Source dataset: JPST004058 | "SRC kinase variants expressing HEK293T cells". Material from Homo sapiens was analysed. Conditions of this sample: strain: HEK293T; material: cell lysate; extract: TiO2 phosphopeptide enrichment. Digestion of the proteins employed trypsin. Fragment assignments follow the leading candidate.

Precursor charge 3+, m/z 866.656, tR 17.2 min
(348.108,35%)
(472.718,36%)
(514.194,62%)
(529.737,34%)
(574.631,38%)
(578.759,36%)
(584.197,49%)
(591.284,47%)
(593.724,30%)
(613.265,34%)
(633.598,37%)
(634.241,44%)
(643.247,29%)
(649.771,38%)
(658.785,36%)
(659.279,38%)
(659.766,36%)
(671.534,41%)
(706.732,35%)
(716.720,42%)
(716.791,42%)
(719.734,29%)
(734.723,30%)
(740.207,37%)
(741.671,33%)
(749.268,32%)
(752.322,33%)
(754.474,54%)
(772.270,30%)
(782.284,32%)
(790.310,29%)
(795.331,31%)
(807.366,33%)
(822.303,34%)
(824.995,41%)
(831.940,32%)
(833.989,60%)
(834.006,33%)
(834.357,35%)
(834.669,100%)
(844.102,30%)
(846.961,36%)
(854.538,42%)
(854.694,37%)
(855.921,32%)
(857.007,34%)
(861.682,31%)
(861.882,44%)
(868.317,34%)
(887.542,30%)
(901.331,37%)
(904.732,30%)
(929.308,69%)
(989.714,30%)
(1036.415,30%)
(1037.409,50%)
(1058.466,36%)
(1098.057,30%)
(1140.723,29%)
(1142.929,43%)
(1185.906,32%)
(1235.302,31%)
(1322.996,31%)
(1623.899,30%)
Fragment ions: y4 at 514.194, p-H3PO4³⁺ at 833.989, y9²⁺ at 584.197, b19²⁺ at 1142.929, b11-H2O²⁺ at 649.771, y7 at 901.331, b9 at 1058.466, b11²⁺ at 658.785, b9²⁺ at 529.737, y19²⁺ at 1185.906, y6 at 772.270
Potential peptides:
1. KVEEEQEADEEDVS[Phospho]EEEAES[Phospho]K | 0.90
PTMs: phosphorylation on S14 and phosphorylation on S20; Formula: C97H154N24O55P2; Theoretical neutral mass: 2596.9467 Da; Bonds covered: 8 of 20; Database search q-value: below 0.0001; Protein match: Thioredoxin-related transmembrane protein 1 (TMX1, Q9H3N1); Location: 234-254